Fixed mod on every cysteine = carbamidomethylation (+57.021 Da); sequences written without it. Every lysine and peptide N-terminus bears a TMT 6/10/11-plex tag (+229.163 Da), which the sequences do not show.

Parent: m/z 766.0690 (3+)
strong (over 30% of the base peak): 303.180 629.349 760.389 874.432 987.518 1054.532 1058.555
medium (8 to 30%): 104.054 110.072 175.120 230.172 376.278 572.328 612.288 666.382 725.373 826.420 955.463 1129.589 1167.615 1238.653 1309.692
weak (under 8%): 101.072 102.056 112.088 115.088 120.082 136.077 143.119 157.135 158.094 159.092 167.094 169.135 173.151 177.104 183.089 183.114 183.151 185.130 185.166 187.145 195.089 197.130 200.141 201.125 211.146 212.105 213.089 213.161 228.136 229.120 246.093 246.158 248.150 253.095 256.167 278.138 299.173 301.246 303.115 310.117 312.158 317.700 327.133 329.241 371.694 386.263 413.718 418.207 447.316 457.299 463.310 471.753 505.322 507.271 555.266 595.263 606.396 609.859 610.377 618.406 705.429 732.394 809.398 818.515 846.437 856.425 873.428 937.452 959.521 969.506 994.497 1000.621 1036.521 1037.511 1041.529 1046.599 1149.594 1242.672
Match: VGADGMNLAAIVETLGHDGAR
ID confidence: very high, 99%
Modifications: only the fixed ones; Precursor mass error: +0.3 ppm; Explained intensity: 86%; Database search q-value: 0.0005; Protein's organism: Cupriavidus necator; Residues whose order the peaks leave open: none
Peak identities: 175.120 y(1)+, 246.158 y(2)+, 303.180 y(3)+, 418.207 y(4)+, 555.266 y(5)+, 278.138 y(5)++, 612.288 y(6)+, 725.373 y(7)+, 826.420 y(8)+, 413.718 y(8)++, 955.463 y(9)+, 1054.532 y(10)+, 1167.615 y(11)+, 1238.653 y(12)+, 1309.692 y(13)+, 329.241 b(1)+, 386.263 b(2)+, 457.299 b(3)+, 572.328 b(4)+, 629.349 b(5)+, 760.389 b(6)+, 874.432 b(7)+, 987.518 b(8)+, 1058.555 b(9)+, 1129.589 b(10)+, 1242.672 b(11)+, 158.094 y(1)-NH3+, 595.263 y(6)-NH3+, 809.398 y(8)-NH3+, 937.452 y(9)-H2O+, 1036.521 y(10)-H2O+, 1037.511 y(10)-NH3+, 856.425 b(7)-H2O+, 969.506 b(8)-H2O+, 1041.529 b(9)-NH3+, 301.246 a(1)+, 732.394 a(6)+, 846.437 a(7)+, 959.521 a(8)+, 157.135 internal-LA-CO, 167.094 internal-GH-CO, 185.130 internal-LA, 185.166 internal-IV-CO, 195.089 internal-GH, 200.141 internal-NL-CO, 201.125 internal-VE-CO, 213.161 internal-IV, 228.136 internal-NL, 229.120 internal-VE, 246.093 internal-MN, 253.095 internal-HD, 256.167 internal-LAA, 299.173 internal-NLA, 303.115 internal-GMN, 310.117 internal-GHD, 102.056 imm E, 104.054 imm M, 110.072 imm H, 112.088 imm R-NH3, 230.172 cleaved tag

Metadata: Sample origin: Cupriavidus necator H16. Experimental condition: strain: H16; material: cells. Protease used: trypsin. Source instrument: Q Exactive. Fragment m/z values are singly charged equivalents where a charge could be assigned, and as recorded otherwise.